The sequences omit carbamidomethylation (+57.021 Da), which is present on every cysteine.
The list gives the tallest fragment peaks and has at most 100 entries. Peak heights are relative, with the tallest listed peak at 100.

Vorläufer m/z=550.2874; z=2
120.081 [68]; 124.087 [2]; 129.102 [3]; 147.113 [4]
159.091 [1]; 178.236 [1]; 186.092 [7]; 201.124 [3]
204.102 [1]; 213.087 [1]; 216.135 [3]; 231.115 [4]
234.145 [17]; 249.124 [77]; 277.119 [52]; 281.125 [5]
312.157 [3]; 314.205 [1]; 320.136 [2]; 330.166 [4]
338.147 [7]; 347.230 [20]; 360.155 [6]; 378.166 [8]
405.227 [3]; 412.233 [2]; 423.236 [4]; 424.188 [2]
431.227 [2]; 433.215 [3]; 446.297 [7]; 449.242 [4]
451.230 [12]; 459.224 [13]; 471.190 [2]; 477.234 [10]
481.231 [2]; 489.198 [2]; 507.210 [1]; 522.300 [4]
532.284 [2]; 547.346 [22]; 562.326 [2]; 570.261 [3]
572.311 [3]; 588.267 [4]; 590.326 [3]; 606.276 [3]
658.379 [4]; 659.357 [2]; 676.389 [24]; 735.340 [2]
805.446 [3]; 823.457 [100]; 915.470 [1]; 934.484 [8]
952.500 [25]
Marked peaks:
147.113	y1
234.145	y2
347.230	y3
446.297	y4
547.346	y5
676.389	y6
823.457	y7
412.233	y7++
952.500	y8
277.119	b2
424.188	b3
129.102	y1-H2O
216.135	y2-H2O
658.379	y6-H2O
659.357	y6-NH3
805.446	y7-H2O
934.484	y8-H2O
735.340	b6-H2O
249.124	a2
201.124	int(TV)
312.157	int(ETV-H2O)
330.166	int(ETV)
360.155	int(FET-H2O)
378.166	int(FET)
477.234	int(FETV)
507.210	int(EFET)
120.081	immonium F
Matches:
1) FEFETVISK, confident
Chemical formula: C52H78N10O16
Theoretical neutral mass: 1098.5597 Da
Precursor mass error: +0.5 ppm
Intensity explained: 82%
Bond coverage: 8 of 8
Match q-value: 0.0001
Protein's organism: Trichoplusia ni

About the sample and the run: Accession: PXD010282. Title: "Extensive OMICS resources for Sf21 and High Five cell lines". Species in the dataset: Spodoptera frugiperda and Trichoplusia ni. Sample details: strain: High Five; material: cells; extract: tryptic peptides, high pH reversed-phase prefractionated; method: MaxQuant Andromeda peak list, HCD FTMS. The digest was prepared with trypsin. Peaks come from MaxQuant's processed lists, in which most multiply charged fragments are given as 1+.